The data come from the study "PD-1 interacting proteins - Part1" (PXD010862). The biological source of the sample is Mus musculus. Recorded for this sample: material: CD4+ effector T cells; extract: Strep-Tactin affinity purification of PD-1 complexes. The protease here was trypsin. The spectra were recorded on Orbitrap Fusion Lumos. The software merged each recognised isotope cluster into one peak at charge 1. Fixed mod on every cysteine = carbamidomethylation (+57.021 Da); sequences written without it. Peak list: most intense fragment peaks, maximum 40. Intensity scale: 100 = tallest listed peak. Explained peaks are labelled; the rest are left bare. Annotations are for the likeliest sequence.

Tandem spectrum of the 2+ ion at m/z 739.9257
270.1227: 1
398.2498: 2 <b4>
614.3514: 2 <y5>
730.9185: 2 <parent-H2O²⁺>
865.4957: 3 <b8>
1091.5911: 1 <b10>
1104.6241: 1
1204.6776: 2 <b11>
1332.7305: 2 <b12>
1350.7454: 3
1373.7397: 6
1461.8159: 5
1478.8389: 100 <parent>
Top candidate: RGLAPQNKPELQK
Confidence: 90%
Modifications: none
Calculated monoisotopic mass: 1477.8365 Da
Precursor mass error: +0.2 ppm
Intensity explained: 87%
Cleavages seen: 5 of 12
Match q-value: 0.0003
Protein match: Protein FAM107B (Fam107b, Q3TGF2)
Position in protein: 43-55
Taxon: Mus musculus
Order taken from the database: R1-A4, P5-K8, P9-E10